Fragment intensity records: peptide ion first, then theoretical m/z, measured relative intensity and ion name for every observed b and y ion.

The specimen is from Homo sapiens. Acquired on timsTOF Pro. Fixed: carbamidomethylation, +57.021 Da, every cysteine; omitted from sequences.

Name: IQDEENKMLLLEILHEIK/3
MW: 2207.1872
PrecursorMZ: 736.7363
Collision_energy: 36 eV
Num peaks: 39
242.150 340 b2
260.197 204 y2
357.177 447 b3
376.737 416 y6(2+)
389.239 469 y3
429.204 439 b7(2+)
441.258 401 y7(2+)
486.219 83 b4
494.724 401 b8(2+)
497.800 416 y8(2+)
526.298 439 y4
551.266 303 b9(2+)
554.342 545 y9(2+)
607.808 651 b10(2+)
610.884 182 y10(2+)
615.262 583 b5
639.382 984 y5
664.350 492 b11(2+)
728.871 379 b12(2+)
729.305 280 b6
740.452 401 y12(2+)
752.466 757 y6
797.473 363 y13(2+)
857.400 598 b7
861.995 340 y14(2+)
881.509 416 y7
910.485 469 b15(2+)
926.516 484 y15(2+)
975.006 356 b16(2+)
984.030 999 y16(2+)
988.440 182 b8
994.593 568 y8
1031.548 356 b17(2+)
1048.059 500 y17(2+)
1101.525 166 b9
1107.677 189 y9
1214.609 379 b10
1220.761 257 y10
1351.802 98 y11

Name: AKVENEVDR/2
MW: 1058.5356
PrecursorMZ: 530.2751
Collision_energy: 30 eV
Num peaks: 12
200.139 141 b2
290.146 105 y2
299.208 143 b3
389.214 52 y3
428.250 105 b4
518.257 109 y4
632.300 596 y5
761.342 640 y6
770.404 20 b7
860.411 999 y7
885.431 99 b8
988.506 26 y8

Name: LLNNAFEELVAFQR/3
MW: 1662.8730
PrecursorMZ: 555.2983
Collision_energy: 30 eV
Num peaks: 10
303.178 844 y2
450.246 605 y3
455.261 999 b4
521.283 859 y4
526.298 844 b5
620.352 619 y5
673.367 506 b6
733.436 324 y6
931.452 141 b8
991.521 380 y8